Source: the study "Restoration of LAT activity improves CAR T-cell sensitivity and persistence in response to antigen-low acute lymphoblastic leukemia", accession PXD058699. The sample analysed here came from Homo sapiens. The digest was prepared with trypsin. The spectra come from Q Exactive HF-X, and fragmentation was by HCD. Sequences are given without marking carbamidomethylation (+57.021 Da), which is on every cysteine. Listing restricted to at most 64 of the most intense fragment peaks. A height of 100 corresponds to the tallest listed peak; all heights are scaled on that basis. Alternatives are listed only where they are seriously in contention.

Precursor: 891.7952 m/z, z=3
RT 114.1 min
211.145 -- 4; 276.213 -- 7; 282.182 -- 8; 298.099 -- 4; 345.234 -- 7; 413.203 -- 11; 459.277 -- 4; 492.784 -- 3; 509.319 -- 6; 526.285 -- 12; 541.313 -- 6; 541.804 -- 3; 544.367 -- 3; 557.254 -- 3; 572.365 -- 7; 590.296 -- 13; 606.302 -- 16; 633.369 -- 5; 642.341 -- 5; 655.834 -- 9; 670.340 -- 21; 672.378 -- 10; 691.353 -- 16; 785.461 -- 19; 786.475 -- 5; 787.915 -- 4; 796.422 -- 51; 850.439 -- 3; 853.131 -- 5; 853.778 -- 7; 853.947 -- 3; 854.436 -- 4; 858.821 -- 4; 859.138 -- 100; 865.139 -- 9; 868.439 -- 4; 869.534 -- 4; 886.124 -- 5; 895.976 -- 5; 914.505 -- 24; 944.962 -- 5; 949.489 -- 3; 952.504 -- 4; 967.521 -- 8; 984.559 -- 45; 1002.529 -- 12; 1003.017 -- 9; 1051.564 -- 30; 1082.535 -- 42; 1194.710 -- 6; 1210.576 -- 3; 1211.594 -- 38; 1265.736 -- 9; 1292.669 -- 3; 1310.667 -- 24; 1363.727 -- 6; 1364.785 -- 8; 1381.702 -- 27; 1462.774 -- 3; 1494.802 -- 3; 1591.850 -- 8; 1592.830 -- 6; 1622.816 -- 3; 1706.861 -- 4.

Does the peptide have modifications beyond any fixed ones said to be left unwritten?
Yes, it bears a heavy SILAC label on R1, phosphorylation on S3 and a heavy SILAC label on R22.

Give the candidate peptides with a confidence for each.
R[Label:13C(6)]LS[Phospho]NLPTVDPIAVCHELYNTIR[Label:13C(6)]
Assignment confidence: high, 99%
Runners-up: nothing close

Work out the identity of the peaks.
internal LP = 211.145; b2 = 276.213; internal PIA = 282.182; internal CH = 298.099; b3-98 = 345.234; internal PTVD = 413.203; b4-98 = 459.277; b9-98^2 = 492.784; y4 = 509.319; y8^2 = 526.285; b10-98^2 = 541.313; b4 = 557.254; b5-98 = 572.365; b10^2 = 590.296; y9^2 = 606.302; b12-98^2 = 633.369; a5 = 642.341; y10^2 = 655.834; b5 = 670.340; y5 = 672.378; y11^2 = 691.353; y6 = 785.461; y13-17^2 = 787.915; y13^2 = 796.422; b7-18 = 850.439; y14^2 = 853.947; p-98^3 = 859.138; b7 = 868.439; b8-98 = 869.534; p-17^3 = 886.124; b16-98^2 = 895.976; y7 = 914.505; b16^2 = 944.962; b8-18 = 949.489; b17-98^2 = 952.504; b8 = 967.521; b9-98 = 984.559; y17^2 = 1002.529; y8 = 1051.564; b9 = 1082.535; b11-98 = 1194.710; y9 = 1211.594; b12-98 = 1265.736; b11 = 1292.669; y10 = 1310.667; b12 = 1363.727; b13-98 = 1364.785; y11 = 1381.702; b13 = 1462.774; y12 = 1494.802; y13 = 1591.850; b14 = 1622.816; y14 = 1706.861

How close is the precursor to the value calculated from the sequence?
With a calculated m/z of 891.7922, the error comes to +3.3 ppm.

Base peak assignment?
The peak at m/z 859.138 is the ion p-98^3, which here means the whole peptide after loss of phosphoric acid.

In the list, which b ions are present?
b2, b4, b5, b7, b8, b9, b10, b11, b12, b13, b14 and b16.

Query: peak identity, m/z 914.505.
m/z: 914.505 | Ion: y7 | Description: the last 7 residues (ELYNTIR), charge 1+